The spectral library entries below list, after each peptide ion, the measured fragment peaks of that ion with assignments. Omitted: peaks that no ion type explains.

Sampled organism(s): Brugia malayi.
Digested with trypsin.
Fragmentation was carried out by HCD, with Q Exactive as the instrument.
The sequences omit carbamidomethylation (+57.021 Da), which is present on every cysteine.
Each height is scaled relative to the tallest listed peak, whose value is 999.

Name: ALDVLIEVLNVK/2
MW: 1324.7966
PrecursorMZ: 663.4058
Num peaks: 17
129.102 140 y1-H2O
147.112 127 y1
157.133 969 a2
185.128 603 b2
187.108 180 DV-CO internal
201.123 152 LD-CO internal
215.102 99 DV internal
229.119 142 LD internal
300.155 999 b3
328.188 121 LDV internal
343.198 141 y3-NH3
371.228 200 a4
399.223 248 b4
473.309 146 y4
701.417 205 y6
814.501 519 y7
927.583 439 y8
Confidence: firm

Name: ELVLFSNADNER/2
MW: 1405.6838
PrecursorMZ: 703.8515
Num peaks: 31
102.055 147 a1
112.087 49 imm(R-NH3)
120.081 427 imm(F)
158.092 112 y1-NH3
175.118 440 y1
185.164 156 LV-CO internal
202.081 75 SN internal
213.159 105 LV internal
215.138 999 a2
225.122 163 b2-H2O
226.081 53 NE-H2O internal
233.164 98 LF-CO internal
243.133 814 b2
244.092 62 NE internal
261.159 61 LF internal
273.119 41 SNA internal
304.160 41 y2
324.190 161 b3-H2O
342.201 294 b3
401.177 53 y3-NH3
418.203 276 y3
437.274 68 b4-H2O
455.285 60 b4
533.226 72 y4
604.267 87 y5
718.309 130 y6
805.340 574 y7
935.386 59 y8-NH3
952.408 607 y8
1065.492 372 y9
1164.562 92 y10
Confidence: firm